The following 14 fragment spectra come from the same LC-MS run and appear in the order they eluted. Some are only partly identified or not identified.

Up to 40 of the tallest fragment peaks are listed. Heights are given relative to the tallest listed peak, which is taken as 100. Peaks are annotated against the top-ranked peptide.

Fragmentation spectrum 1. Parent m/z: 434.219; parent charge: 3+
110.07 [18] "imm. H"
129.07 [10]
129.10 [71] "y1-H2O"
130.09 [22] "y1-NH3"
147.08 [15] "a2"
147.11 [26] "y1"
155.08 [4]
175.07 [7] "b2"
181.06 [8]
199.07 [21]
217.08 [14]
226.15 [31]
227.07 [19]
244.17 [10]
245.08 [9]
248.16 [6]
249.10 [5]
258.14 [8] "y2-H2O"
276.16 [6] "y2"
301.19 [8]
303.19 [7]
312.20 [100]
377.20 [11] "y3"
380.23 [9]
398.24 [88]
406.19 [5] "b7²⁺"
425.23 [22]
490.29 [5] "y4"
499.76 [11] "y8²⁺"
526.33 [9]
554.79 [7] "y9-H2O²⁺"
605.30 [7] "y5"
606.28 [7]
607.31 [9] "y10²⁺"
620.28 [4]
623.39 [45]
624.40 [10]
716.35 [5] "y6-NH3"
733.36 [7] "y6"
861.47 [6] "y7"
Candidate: SSQHKQDLTEK [very strong, 99%]
Formula: C53H89N17O21
Explained intensity: 35%
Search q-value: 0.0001
Protein: Cytoskeleton-associated protein 4 (CKAP4, Q07065)
Protein's organism: Homo sapiens
Probably co-isolated: EDPKPGPK/2 at m/z 434.23, with 244.17 is y2; 245.08 is b2; 301.19 is y3; 398.24 is y4; 526.33 is y5; 623.39 is y6

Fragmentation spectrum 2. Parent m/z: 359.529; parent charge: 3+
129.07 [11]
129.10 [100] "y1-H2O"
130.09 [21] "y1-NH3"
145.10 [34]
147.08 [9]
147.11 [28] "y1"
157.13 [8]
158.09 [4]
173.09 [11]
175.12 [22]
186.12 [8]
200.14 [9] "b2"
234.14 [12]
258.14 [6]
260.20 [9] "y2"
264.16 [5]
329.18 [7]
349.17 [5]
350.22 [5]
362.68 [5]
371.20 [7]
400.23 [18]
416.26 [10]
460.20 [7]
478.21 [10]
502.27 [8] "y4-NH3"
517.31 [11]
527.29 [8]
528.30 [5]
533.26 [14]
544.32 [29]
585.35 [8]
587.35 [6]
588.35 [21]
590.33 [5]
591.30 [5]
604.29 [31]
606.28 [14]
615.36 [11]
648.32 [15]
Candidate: AKKDDQMLK [strong, 90%]
Formula: C45H81N13O15S
Explained intensity: 31%
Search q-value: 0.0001
Protein: Importin subunit alpha-1 (KPNA2, P52292)
Protein's organism: Homo sapiens

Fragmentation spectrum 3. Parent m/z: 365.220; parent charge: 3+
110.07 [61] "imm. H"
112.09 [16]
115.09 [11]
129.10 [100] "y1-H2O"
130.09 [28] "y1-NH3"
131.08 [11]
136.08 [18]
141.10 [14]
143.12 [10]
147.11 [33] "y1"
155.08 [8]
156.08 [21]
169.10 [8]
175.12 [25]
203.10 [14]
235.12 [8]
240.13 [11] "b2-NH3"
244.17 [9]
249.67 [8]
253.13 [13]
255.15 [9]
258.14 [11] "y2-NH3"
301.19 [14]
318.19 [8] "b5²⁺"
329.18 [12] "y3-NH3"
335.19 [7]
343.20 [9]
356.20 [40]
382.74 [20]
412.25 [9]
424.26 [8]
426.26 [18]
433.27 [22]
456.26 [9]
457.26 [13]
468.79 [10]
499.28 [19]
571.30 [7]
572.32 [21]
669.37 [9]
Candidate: KQIHQIAQK [strong, 90%]
Formula: C48H84N16O13
Explained intensity: 38%
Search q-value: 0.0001
Protein: NF-kappa-B-repressing factor (NKRF, O15226)
Protein's organism: Homo sapiens

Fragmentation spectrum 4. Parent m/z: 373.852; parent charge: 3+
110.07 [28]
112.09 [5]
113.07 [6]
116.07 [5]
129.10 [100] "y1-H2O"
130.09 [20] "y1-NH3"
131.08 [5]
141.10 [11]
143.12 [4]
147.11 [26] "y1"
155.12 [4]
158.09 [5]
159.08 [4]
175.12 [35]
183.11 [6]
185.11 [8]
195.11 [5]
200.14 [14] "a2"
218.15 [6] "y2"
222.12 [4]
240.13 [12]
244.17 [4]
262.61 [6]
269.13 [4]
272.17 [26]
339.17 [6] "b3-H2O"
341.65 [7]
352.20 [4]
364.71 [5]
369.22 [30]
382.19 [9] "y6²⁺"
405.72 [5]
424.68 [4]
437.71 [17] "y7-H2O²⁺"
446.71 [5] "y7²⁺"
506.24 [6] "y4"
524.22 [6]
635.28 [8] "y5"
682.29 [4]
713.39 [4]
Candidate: NIEKEC[+71.0371]NAK [strong, 90%]
Protein: Splicing factor 1 (SF1, Q15637)
Protein's organism: Homo sapiens

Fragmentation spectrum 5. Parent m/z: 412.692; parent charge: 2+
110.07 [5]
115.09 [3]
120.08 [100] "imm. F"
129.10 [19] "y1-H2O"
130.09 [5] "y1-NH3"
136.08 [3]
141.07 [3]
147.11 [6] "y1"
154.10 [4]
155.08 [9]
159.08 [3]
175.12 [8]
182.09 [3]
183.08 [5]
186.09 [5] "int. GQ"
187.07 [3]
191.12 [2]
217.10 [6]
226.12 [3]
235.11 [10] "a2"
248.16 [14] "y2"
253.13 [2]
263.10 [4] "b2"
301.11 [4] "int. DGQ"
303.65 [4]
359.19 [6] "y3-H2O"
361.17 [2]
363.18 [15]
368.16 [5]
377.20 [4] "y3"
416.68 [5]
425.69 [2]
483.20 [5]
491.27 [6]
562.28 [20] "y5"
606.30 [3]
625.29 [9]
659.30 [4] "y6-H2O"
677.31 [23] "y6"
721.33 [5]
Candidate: FDGQETK [very strong, 99%]
Formula: C35H53N9O14
Explained intensity: 64%
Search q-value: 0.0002
Protein: 3'-5' exoribonuclease 1 (ERI1, Q8IV48)
Protein's organism: Homo sapiens
Probably co-isolated: QAADEDDKGMR/3 at m/z 412.51, with 175.12 is y1; 363.18 is y3; 491.27 is y4; 606.30 is y5; 721.33 is y6

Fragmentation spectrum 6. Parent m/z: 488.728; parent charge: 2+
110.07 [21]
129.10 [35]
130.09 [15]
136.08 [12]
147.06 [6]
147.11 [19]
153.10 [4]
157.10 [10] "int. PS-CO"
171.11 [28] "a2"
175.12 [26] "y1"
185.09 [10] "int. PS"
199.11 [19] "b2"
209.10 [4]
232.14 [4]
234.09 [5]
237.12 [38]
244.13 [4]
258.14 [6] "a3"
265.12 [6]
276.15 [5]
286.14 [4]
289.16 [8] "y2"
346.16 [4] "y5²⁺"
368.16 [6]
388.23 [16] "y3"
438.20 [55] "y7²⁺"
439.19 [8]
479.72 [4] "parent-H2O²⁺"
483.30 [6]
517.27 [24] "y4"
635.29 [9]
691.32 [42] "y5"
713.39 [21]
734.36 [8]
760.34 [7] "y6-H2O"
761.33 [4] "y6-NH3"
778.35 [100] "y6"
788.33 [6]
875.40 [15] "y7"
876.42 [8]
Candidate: TPSC[+71.0371]EVNR [strong, 90%]
Protein: Histone-lysine N-methyltransferase NSD2 (NSD2, O96028)
Protein's organism: Homo sapiens

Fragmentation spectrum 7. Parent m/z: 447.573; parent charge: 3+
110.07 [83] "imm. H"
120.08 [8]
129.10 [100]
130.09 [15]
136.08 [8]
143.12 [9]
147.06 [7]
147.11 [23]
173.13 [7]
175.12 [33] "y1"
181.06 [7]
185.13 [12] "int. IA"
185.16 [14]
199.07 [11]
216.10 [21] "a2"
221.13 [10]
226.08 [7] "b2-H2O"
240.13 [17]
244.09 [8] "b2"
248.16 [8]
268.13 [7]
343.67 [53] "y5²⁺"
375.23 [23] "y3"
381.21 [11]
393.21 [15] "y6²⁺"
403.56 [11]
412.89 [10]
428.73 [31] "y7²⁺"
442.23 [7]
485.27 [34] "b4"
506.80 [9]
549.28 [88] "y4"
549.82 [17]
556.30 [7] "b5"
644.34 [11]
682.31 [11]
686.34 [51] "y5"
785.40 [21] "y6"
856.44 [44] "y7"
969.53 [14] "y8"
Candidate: NEKIAVHC[+71.0371]TVR [strong, 90%]
Protein: Large ribosomal subunit protein uL5 (RPL11, P62913)
Protein's organism: Homo sapiens

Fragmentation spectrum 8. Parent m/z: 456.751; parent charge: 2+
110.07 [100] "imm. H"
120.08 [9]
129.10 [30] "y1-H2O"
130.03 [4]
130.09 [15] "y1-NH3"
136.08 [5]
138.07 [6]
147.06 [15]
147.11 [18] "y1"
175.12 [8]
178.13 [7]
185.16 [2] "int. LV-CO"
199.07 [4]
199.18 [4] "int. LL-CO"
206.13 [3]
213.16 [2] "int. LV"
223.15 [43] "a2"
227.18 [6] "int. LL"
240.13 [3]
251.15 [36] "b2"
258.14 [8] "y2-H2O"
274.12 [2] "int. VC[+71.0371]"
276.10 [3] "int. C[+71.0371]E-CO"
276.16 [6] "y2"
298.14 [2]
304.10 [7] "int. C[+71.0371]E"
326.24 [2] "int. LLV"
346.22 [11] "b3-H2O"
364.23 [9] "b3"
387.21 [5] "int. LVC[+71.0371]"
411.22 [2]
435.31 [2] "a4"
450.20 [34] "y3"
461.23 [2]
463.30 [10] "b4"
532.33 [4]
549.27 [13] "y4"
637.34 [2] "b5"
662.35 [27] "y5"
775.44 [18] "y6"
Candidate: HLLVC[+71.0371]EK [strong, 90%]
Protein: Ribonuclease P protein subunit p40 (RPP40, O75818)
Protein's organism: Homo sapiens

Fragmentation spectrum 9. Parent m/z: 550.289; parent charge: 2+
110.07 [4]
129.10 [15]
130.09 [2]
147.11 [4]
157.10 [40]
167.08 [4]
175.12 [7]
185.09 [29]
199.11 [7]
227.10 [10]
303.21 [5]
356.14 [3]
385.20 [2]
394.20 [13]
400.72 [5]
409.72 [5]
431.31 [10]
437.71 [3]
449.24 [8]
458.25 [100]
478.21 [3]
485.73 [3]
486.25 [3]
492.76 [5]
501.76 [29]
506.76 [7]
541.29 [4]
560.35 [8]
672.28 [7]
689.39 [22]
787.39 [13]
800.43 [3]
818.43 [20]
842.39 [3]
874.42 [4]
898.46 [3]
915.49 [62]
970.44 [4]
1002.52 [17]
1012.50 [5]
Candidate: no confident match

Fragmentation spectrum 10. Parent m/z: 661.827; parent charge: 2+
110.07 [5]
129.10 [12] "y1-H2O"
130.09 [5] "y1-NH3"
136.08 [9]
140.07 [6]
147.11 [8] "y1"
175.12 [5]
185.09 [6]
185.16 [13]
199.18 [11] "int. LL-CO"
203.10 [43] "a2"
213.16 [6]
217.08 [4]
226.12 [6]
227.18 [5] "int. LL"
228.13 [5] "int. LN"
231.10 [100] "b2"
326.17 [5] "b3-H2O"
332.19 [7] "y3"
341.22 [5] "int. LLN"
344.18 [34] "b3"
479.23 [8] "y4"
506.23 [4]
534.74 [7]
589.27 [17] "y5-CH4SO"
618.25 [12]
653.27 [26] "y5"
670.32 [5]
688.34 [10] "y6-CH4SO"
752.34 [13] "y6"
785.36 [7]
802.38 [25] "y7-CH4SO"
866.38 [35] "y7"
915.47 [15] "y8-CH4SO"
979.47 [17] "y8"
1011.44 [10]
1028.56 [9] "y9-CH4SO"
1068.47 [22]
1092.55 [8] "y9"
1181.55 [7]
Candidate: TELLNVC[+71.0371]M[+15.9949]NAK [strong, 90%]
Protein: Folate receptor alpha (FOLR1, P15328)
Protein's organism: Homo sapiens

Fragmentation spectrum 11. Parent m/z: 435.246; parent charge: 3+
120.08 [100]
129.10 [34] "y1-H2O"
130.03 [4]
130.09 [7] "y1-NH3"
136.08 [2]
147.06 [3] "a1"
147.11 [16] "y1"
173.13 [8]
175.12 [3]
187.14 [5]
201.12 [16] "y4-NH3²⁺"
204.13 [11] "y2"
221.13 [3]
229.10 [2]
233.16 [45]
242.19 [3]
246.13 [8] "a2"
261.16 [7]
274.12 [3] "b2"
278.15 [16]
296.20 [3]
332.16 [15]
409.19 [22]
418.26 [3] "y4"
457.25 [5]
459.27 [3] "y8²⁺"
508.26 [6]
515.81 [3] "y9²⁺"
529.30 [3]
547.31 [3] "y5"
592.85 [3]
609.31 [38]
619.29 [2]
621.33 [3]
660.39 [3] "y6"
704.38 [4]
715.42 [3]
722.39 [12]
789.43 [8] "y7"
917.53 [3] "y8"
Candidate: C[+71.0371]VLKELETLGK [strong, 90%]
Protein: rRNA-processing protein UTP23 homolog (UTP23, Q9BRU9)
Protein's organism: Homo sapiens

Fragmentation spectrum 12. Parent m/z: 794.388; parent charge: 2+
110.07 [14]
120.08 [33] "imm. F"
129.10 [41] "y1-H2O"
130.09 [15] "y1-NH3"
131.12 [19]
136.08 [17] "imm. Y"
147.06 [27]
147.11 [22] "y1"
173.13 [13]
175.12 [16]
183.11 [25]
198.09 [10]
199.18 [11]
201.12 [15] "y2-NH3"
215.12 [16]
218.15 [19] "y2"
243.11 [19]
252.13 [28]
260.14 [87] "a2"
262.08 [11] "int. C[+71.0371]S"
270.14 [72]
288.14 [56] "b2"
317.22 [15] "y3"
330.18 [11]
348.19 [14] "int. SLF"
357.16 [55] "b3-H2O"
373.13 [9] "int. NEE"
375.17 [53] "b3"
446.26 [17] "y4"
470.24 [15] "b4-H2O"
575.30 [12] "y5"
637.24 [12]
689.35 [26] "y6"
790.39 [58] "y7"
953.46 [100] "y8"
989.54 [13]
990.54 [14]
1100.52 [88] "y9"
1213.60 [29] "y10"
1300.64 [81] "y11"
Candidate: LC[+71.0371]SLFYTNEEVAK [strong, 90%]
Protein: Matrin-3 (MATR3, P43243)
Protein's organism: Homo sapiens

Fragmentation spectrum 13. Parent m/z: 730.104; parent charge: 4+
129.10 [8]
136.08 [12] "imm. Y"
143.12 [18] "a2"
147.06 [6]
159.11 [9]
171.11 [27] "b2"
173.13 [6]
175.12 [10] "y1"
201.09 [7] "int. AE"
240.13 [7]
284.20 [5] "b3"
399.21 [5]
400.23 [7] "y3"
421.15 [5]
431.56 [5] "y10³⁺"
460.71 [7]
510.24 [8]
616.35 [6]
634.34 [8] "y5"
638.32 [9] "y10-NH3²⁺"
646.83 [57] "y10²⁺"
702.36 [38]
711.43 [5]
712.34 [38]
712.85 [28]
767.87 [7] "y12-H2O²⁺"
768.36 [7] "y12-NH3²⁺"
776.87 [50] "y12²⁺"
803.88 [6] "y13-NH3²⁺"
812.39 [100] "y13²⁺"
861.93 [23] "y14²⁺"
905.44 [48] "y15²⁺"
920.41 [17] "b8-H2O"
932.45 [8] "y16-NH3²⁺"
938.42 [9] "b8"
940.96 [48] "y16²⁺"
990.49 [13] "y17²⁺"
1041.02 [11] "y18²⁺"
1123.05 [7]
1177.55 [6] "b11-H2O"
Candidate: VALSEC[+71.0371]YTVASVAEMPQNYRPHPQR [strong, 90%]
Protein: E3 ubiquitin/ISG15 ligase TRIM25 (TRIM25, Q14258)
Protein's organism: Homo sapiens

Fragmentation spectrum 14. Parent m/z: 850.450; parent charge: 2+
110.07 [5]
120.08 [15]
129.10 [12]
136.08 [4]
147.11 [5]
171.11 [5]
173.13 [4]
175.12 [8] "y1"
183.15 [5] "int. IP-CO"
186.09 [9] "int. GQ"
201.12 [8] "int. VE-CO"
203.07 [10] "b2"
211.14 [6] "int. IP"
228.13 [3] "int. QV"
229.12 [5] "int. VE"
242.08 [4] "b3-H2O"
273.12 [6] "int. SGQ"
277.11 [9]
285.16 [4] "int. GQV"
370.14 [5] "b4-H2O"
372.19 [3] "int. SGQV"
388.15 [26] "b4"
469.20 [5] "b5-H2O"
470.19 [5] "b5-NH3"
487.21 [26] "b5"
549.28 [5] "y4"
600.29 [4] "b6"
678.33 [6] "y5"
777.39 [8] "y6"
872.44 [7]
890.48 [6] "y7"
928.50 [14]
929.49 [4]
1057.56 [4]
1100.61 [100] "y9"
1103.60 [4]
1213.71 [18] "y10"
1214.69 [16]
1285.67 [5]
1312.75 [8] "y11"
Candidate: DSGQVIPLIVESC[+71.0371]IR [strong, 90%]
Protein: SLIT-ROBO Rho GTPase-activating protein 1 (SRGAP1, Q7Z6B7)
Protein's organism: Homo sapiens

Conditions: Source organism: Homo sapiens. RIPA lysis, anti-FLAG M2 bead immunoprecipitation, FASP trypsin digestion; nanoLC (C18, 60 min gradient) on Orbitrap Exploris 480 with FAIMS (-40/-60 V), DDA HCD, label-free. Experimental condition: strain: A549; material: cell lysate immunoprecipitate; genotype: FGFR3 overexpression; extract: anti-FLAG immunoprecipitation. Enzymatic digestion was performed using trypsin. MS2 spectra: HCD, acquired on Orbitrap Exploris 480.